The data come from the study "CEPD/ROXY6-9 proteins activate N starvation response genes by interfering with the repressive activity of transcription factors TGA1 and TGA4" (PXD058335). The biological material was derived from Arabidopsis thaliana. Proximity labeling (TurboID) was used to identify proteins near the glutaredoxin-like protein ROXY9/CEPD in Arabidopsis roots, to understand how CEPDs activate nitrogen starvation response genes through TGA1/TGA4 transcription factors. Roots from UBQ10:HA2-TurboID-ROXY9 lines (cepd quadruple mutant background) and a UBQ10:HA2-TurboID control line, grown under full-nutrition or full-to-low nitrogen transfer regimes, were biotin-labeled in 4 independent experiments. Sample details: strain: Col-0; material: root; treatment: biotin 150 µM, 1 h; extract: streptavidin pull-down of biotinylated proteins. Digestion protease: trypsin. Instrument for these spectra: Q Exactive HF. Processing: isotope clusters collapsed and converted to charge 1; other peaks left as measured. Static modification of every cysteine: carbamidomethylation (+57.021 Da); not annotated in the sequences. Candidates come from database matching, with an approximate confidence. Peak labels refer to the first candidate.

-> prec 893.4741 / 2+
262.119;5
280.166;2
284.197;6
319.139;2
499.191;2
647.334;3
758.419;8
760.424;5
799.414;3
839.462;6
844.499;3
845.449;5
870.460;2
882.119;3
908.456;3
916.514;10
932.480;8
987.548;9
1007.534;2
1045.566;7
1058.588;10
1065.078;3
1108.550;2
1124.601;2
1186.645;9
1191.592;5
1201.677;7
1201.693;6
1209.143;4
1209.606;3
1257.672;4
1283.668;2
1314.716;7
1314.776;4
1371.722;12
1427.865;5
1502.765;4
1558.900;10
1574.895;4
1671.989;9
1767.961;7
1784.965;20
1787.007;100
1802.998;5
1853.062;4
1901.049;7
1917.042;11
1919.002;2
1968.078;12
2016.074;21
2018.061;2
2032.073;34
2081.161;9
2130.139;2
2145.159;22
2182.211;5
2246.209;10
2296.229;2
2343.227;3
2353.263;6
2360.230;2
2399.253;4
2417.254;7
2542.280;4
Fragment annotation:
mz,ion
647.334,y5+
760.424,y6+
916.514,y8+
987.548,y9+
1058.588,y10+
1186.645,y11+
1257.672,y12+
1314.716,y13+
1371.722,y14+
1502.765,y15+
284.197,b3+
799.414,b9+
870.460,b10+
Candidates:
1. IGIMGGAQAAGVLTQ(+0.98)IER	95%
Intensity explained: 17%; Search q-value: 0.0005; Neutral mass: 1784.934 Da; Order taken from the database: I1-I3, G11-V12, T14-R18